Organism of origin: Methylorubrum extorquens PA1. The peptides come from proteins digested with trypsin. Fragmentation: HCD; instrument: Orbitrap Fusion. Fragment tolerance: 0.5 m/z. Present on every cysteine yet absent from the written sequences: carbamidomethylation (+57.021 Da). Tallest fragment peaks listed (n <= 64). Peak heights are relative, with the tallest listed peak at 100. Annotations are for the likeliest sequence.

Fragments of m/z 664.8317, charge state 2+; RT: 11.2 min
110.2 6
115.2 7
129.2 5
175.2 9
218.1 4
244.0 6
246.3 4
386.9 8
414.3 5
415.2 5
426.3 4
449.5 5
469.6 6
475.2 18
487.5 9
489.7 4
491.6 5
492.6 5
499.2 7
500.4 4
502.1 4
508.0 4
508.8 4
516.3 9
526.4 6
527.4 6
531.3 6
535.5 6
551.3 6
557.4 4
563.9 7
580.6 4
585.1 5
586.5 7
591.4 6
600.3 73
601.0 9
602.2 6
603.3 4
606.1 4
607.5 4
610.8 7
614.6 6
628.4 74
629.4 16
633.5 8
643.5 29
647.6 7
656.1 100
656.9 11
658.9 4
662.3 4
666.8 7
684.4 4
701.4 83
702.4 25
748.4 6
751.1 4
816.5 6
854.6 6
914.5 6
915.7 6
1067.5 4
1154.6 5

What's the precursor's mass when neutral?
Applying (m/z − 1.00728) × 2 yields 1327.649 Da.

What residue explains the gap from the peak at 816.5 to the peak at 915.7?
Observed difference: 99.2. Matching residue: valine (V). Residue mass: 99.1.

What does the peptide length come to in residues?
Residue count: 11.

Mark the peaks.
175.2 = y1; 246.3 = y2; 475.2 = y4; 701.4 = y6; 816.5 = y7; 915.7 = y8; 600.3 = y10 2+; 414.3 = b3; 628.4 = b5; 854.6 = b7; 1154.6 = b10; 684.4 = y6-NH3; 656.1 = parent-H2O 2+; 629.4 = b5 isotope; 702.4 = y6 isotope

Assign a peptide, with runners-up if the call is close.
EQRVDPETQAR (99%)